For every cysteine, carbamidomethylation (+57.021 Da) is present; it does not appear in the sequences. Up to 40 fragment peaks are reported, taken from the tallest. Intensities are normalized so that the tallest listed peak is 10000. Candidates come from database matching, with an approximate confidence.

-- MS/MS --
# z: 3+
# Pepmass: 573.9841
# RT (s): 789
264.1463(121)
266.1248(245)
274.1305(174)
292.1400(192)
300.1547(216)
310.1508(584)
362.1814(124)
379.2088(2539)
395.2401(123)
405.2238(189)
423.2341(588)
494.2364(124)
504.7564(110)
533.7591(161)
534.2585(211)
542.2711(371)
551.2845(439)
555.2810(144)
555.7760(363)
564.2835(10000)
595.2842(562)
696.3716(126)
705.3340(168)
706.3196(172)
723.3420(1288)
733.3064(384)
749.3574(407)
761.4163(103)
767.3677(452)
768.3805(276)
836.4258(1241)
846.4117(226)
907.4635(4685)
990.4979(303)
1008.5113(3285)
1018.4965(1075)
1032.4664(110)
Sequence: VTKGDFIINQSNQKK, probability 60%; alternatively none of these, probability 40%
Fragment ions:
- 696.3716: y12++
- 761.4163: b7

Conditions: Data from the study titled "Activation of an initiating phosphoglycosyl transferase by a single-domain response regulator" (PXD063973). The biological source of the sample is Myxococcus xanthus DK 1622. Sample details: strain: DK1622 background; material: cells. The protease used was trypsin. Precursors were fragmented using HCD; instrument: Orbitrap Exploris 480.